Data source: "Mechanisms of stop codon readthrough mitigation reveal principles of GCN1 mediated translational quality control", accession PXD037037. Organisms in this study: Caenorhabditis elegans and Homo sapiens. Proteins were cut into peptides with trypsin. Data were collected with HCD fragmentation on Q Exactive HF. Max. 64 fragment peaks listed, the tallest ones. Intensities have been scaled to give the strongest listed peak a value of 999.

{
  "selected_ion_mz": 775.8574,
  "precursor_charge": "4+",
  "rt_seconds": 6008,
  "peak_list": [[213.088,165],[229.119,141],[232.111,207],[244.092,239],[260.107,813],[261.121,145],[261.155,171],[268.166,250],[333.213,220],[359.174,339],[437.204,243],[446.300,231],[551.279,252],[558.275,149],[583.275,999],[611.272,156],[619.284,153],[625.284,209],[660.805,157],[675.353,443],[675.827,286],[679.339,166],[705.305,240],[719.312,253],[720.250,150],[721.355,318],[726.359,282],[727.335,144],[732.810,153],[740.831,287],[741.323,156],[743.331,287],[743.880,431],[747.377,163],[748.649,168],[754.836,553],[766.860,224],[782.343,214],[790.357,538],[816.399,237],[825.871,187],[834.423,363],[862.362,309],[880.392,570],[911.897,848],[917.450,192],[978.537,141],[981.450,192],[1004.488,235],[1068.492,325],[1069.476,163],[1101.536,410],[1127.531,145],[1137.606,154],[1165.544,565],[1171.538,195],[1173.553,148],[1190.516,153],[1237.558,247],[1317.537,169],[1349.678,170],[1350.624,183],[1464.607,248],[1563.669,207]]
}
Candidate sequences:
  VC[Carbamidomethyl]VFGDQHHLDEAAAGDIPSM[Oxidation]SADDLK[Carboxymethyl]K, medium, 65%
  VC[Carbamidomethyl]VFGDQHHLDEAAAGDIPSM[Oxidation]SADDLKK[Carboxymethyl], very low, 5%
The site of the modification is ambiguous.
Peak labels (top candidate):
mz,ion
229.119,internal LD
232.111,a2
244.092,internal DQ
260.107,b2
333.213,y2
359.174,b3
446.300,y3
551.279,y10-CH4SO++
583.275,y10++
719.312,b12++
754.836,b13++
790.357,b14++
825.871,b15++
834.423,y7
911.897,b17++
981.450,y8
1004.488,y9-CH4SO
1068.492,y9
1165.544,y10